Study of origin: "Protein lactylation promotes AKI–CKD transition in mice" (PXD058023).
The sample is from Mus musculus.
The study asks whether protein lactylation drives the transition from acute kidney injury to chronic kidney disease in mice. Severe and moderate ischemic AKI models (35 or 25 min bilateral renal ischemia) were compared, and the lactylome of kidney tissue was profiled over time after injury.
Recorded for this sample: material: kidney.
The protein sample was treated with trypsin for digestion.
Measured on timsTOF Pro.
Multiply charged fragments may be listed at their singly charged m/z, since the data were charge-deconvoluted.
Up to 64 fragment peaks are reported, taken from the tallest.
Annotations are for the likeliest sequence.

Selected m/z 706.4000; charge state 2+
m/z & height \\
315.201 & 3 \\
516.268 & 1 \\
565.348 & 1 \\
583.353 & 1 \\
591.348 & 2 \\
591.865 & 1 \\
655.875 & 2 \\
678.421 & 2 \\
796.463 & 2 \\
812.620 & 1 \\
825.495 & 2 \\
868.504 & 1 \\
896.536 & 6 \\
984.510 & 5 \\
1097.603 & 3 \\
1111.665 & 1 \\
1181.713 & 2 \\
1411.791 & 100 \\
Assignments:
  1411.791 precursor
  896.536 y8
  984.510 b8
  1097.603 b9
  315.201 y3
  825.495 y7
  655.875 y11^2
  591.348 y10^2
  678.421 y6
  1181.713 y10
  516.268 b4
  565.348 y5
Hits:
#1 TEAK(hib)AFLHIPAK (0.85)
#2 something unlisted (0.15)
PTMs: hydroxyisobutyrylation on K4; Formula: C66H106N16O18; Species: Mus musculus; Precursor neutral mass: 1410.785 Da